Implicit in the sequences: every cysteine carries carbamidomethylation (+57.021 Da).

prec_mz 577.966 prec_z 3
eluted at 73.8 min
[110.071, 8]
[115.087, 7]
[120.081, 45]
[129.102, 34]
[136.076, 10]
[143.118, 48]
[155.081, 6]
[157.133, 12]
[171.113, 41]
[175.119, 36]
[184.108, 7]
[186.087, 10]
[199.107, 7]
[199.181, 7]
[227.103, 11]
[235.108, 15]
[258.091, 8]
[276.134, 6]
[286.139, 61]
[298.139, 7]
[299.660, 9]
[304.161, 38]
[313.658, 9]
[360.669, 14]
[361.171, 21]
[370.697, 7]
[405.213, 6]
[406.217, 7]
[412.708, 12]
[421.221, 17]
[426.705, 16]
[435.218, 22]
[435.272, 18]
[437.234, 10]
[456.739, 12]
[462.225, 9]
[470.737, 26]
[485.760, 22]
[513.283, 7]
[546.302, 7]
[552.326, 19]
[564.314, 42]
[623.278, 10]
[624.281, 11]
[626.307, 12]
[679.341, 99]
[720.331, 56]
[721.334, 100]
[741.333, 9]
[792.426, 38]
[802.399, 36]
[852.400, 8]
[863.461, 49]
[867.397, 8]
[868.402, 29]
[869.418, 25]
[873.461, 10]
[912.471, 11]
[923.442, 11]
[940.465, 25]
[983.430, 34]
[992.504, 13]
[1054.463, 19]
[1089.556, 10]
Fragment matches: 175.119: y1 +R, 435.272: y3 +IF, 564.314: y4 +E, 679.341: y5 +D, 792.426: y6 +I, 863.461: y7 +A, 992.504: y8 +E, 1089.556: y9 +P, 802.399: y13^2+, 370.697: b6^2+, 435.218: b7^2+ +E, 940.465: b8 +A, 470.737: b8^2+, 546.302: y4-18, 626.307: b5-17, 313.658: b5-17^2+, 852.400: b7-17, 426.705: b7-17^2+, 923.442: b8-17, 462.225: b8-17^2+, 912.471: a8, 199.107: internal PE-28, 227.103: internal PE, 258.091: internal PC, 298.139: internal PEA, 120.081: imm. F
Peptide: KTRPCPEAIDEIFR
How sure: confident, 99%
Molecular formula: C75H122N22O23S
Calculated monoisotopic mass: 1730.8774 Da
Explained intensity: 43%
Bond coverage: 9 of 13
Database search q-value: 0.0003
Protein: CD9 antigen (CD9, P30932)
Location: 175-188
Precursor neutral mass: 1730.876 Da
Stretches of unproven order: T2-C5, I12-F13

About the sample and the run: Sample organism: Bos taurus. The protein sample was treated with trypsin for digestion. MS/MS on Orbitrap Exploris 480, fragmentation by HCD.